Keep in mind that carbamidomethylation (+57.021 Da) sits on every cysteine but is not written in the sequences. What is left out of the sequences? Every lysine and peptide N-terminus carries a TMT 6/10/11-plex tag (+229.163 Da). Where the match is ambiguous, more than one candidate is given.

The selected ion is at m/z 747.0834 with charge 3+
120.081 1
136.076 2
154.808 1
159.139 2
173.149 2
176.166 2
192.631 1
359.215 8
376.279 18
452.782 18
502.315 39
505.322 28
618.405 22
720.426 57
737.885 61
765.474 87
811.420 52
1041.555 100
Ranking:
1. ETSKVIY(ph)DFIEK - 0.99
Formula: C92[13C]12H167N17[15N]3O31P
Theoretical neutral mass: 2238.2157 Da
Mass error: +5.6 ppm
Bond coverage: 7 of 11
Protein's organism: Homo sapiens
Observed mass: 2238.228 Da
Order not shown by the fragments: T2-K4, I6-D8
Annotated peaks:
  765.474 y4
  737.885 b8++
  811.420 b9++
  502.315 b5++
  505.322 y2
  618.405 y3
  376.279 y1
  452.782 b4++
  359.215 b1
  136.076 imm Y
  120.081 imm F

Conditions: Source species: Homo sapiens. Experimental condition: material: KRAS G12C lung cancer cell lines; genotype: KRAS G12C; extract: phosphotyrosine peptide enrichment (anti-pY-1000 and IMAC). Digestion enzyme: trypsin. Recorded on Q Exactive.